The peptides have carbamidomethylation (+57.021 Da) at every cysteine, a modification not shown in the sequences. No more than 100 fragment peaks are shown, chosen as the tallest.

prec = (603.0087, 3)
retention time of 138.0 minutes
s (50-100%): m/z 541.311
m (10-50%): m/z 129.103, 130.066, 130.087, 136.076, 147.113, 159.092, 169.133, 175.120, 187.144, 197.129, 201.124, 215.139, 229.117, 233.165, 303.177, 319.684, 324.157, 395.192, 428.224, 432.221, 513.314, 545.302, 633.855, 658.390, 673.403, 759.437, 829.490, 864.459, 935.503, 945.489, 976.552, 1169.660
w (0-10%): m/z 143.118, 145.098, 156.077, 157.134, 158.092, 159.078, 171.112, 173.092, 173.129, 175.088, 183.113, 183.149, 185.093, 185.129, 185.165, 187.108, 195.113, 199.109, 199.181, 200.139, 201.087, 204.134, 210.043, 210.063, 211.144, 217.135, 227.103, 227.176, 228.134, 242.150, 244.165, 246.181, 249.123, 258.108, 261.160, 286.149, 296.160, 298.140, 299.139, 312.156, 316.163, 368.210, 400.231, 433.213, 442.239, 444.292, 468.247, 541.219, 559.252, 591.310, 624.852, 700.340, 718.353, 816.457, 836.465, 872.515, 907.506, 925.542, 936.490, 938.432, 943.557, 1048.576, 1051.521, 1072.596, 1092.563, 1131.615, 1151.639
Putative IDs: {"RDGVIPPEALTIIEQR": 0.99}
PTMs: none | Chemical formula: C79H135N23O25 | Theoretical neutral mass: 1805.9999 Da | Mass error: +2.4 ppm | Cleavages seen: 12 of 15 | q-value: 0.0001 | Species: Caenorhabditis elegans | Measured neutral mass: 1806.004 Da
Matched peaks: {"b(3)-H2O^2+": 156.077, "internal AL-CO": 157.134, "y(1)-NH3": 158.092, "internal EA-CO": 173.092, "y(1)": 175.120, "internal IP-CO": 183.149, "internal AL": 185.129, "internal LT-CO": 187.144, "internal PP": 195.113, "internal LT-H2O": 197.129, "internal PE-CO": 199.109, "internal II-CO": 199.181, "internal EA": 201.087, "internal IP": 211.144, "internal LT": 215.139, "internal PE": 227.103, "internal II": 227.176, "internal EQ": 258.108, "y(2)-NH3": 286.149, "internal PEA": 298.140, "y(2)": 303.177, "b(6)^2+": 319.684, "internal PPE": 324.157, "b(7)^2+": 368.210, "internal PPEA": 395.192, "a(4)": 400.231, "b(4)": 428.224, "y(3)": 432.221, "b(9)^2+": 468.247, "a(5)": 513.314, "b(5)": 541.311, "y(4)": 545.302, "y(11)-H2O^2+": 624.852, "y(11)^2+": 633.855, "y(5)": 658.390, "y(6)": 759.437, "a(8)": 836.465, "b(8)": 864.459, "y(7)": 872.515, "y(8)-H2O": 925.542, "b(9)": 935.503, "y(8)": 943.557, "b(10)": 1048.576, "y(9)": 1072.596, "b(11)-H2O": 1131.615, "y(10)-H2O": 1151.639, "y(10)": 1169.660}

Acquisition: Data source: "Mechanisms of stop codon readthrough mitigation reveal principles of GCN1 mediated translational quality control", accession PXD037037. The study's record names Caenorhabditis elegans and Homo sapiens. enzyme=trypsin. MS instrument: Q Exactive HF | fragmentation: HCD.